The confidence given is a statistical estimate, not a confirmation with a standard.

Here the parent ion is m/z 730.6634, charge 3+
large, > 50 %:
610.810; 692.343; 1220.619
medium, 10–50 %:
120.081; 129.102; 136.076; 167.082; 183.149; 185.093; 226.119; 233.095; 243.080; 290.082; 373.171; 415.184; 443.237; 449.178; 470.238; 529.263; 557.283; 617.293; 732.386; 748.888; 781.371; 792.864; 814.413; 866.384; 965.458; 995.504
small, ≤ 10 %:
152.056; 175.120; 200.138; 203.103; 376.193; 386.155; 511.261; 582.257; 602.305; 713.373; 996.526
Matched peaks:
- 175.120: y1
- 443.237: y4
- 557.283: y5
- 781.371: y7
- 995.504: y9
- 1220.619: y11
- 610.810: y11²⁺
- 692.343: y12²⁺
- 748.888: y13²⁺
- 965.458: y17²⁺
- 602.305: y11-NH3²⁺
- 243.080: b2-H2O
- 233.095: a2
- 226.119: internal PQ
- 290.082: internal C(cam)E
- 136.076: imm Y
ID: EMGSC(cam)EIYPQTLSHNPNGR
Est. probability: 99%
Modifications: carbamidomethylation on C5; Mass error: +2.5 ppm; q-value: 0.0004

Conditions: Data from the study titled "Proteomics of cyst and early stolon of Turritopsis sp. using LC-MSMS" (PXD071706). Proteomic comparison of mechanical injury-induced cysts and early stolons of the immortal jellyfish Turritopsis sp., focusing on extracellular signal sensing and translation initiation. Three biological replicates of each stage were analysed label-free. Protein digestion was performed with trypsin. Acquisition: HCD on LTQ Orbitrap.